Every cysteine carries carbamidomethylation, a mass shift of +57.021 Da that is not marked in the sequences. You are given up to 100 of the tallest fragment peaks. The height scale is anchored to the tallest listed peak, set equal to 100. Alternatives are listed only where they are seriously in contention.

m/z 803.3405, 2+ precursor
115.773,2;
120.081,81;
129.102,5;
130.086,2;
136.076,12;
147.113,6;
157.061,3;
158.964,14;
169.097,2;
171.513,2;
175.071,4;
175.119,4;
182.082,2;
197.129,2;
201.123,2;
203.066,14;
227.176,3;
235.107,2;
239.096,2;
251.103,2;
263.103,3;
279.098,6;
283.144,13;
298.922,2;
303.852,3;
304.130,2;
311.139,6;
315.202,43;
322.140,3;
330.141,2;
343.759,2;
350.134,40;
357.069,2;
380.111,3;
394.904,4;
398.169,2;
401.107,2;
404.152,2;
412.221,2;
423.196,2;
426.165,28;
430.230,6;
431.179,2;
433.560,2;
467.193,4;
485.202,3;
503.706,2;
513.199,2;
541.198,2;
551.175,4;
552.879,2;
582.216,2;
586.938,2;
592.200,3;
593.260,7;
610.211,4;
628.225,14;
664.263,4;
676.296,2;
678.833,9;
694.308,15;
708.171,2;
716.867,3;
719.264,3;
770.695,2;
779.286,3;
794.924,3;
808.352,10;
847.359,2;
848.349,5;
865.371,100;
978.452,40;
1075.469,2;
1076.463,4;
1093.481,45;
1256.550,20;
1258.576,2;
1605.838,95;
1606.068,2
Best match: SDFYDIGNTM[Dioxidation]DPAK
Estimated confidence: 90%
Runners-up: none in contention
PTMs: dioxidation on M10; Elemental formula: C68H100N16O27S; Monoisotopic mass: 1604.6665 Da; Cleavages seen: 11 of 13; Taxon: Nitrososphaera viennensis; Observed mass: 1604.666 Da; Order not shown by the fragments: S1-D2, P12-A13
Peaks accounted for:
120.081	imm. F
129.102	y1-H2O
130.086	y1-NH3
136.076	imm. Y
147.113	y1
169.097	int. PA
175.071	a2
201.123	y2-NH3
203.066	b2
235.107	int. DF-CO
251.103	int. YD-CO
263.103	int. DF
279.098	int. YD
283.144	int. FY-CO
311.139	int. FY
315.202	y3
322.140	a3
350.134	b3
380.111	int. TM[Dioxidation]D
412.221	y4-H2O
426.165	int. DFY
430.230	y4
485.202	a4
513.199	b4
593.260	y5
610.211	b5-H2O
628.225	b5
676.296	y6-H2O
694.308	y6
808.352	y7
847.359	y8-H2O
848.349	y8-NH3
865.371	y8
978.452	y9
1075.469	y10-H2O
1076.463	y10-NH3
1093.481	y10
1256.550	y11

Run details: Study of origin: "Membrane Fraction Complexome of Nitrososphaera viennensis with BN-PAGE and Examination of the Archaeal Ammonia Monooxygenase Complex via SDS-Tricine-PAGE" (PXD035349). The specimen is from Nitrososphaera viennensis EN76. The sample: strain: EN76; material: membrane fraction; medium: freshwater medium with ammonium chloride and pyruvate; setting: continuous bioreactor culture; extract: n-dodecyl-beta-D-maltoside solubilised membrane proteins, gel bands. Digestion: trypsin. Analysis was carried out on Q Exactive HF. Charge deconvolution was applied to those fragments whose charge was readable.